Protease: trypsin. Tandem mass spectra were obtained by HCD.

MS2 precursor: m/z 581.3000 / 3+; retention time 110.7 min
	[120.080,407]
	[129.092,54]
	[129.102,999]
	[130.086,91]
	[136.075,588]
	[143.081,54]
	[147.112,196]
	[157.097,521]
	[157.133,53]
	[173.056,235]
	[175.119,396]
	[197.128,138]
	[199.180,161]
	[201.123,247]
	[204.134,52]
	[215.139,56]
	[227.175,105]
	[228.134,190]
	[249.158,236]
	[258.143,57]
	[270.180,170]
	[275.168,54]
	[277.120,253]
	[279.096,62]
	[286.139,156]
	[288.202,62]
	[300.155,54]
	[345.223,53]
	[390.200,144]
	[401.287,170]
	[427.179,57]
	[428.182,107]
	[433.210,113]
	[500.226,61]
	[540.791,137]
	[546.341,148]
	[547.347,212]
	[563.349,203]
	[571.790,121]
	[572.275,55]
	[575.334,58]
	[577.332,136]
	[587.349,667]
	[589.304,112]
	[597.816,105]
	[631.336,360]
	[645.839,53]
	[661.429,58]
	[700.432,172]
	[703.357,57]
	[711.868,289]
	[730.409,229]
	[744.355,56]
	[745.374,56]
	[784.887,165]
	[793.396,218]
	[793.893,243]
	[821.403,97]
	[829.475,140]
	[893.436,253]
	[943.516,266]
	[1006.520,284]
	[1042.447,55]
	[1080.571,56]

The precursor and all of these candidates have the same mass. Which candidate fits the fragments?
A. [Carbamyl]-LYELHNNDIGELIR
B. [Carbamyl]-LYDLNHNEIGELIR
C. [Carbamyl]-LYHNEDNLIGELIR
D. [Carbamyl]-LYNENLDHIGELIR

Option B, [Carbamyl]-LYDLNHNEIGELIR. Matches (b and y ions) = 9 for A, 14 for B, 10 for C and 9 for D.

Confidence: 0.99
Marked peaks: y1 175.119 | y2 288.202 | y3 401.287 | y5 587.349 | y6 700.432 | y7 829.475 | y8 943.516 | y9 1080.571 | y9++ 540.791 | y10++ 597.816 | y12++ 711.868 | y13++ 793.396 | b1 157.097 | b8 1042.447 | y10-NH3++ 589.304 | y11-NH3++ 645.839 | y12-NH3++ 703.357 | y13-NH3++ 784.887 | a1 129.102 | int(LI-CO) 199.180 | int(LI) 227.175 | int(LN) 228.134 | int(YD) 279.096 | int(EIG) 300.155 | imm Y 136.075 | y13++ isotope 793.893